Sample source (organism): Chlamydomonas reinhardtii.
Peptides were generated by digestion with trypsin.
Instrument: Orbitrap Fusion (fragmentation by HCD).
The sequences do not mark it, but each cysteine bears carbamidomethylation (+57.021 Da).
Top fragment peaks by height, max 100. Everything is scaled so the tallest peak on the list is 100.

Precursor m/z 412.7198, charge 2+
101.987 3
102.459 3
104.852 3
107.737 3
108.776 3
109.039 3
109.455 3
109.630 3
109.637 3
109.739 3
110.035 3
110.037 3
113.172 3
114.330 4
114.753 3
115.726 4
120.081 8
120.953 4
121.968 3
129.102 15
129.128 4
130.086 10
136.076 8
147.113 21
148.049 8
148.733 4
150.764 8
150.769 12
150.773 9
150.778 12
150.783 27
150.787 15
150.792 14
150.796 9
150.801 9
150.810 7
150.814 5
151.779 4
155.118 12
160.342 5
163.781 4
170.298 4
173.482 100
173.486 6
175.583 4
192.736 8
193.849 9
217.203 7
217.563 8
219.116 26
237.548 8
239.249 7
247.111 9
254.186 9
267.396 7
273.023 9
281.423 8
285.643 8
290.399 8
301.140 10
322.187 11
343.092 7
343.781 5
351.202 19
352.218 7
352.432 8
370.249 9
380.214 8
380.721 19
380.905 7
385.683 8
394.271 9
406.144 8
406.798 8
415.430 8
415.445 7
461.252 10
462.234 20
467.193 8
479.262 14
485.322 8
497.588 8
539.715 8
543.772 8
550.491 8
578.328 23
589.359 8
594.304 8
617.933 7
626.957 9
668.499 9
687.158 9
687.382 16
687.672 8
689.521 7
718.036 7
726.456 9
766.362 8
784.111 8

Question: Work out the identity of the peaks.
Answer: 219.116 = a2, 578.328 = y5, 147.113 = y1, 462.234 = y4-NH3, 380.721 = parent-CH4SO^2, 351.202 = y3, 129.102 = y1-H2O, 479.262 = y4, 130.086 = y1-NH3, 461.252 = y4-H2O, 247.111 = b2, 120.081 = imm(F)

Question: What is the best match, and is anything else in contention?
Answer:
1. M[+15.9949]VVQGFK: 0.98

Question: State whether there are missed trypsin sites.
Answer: Zero missed sites.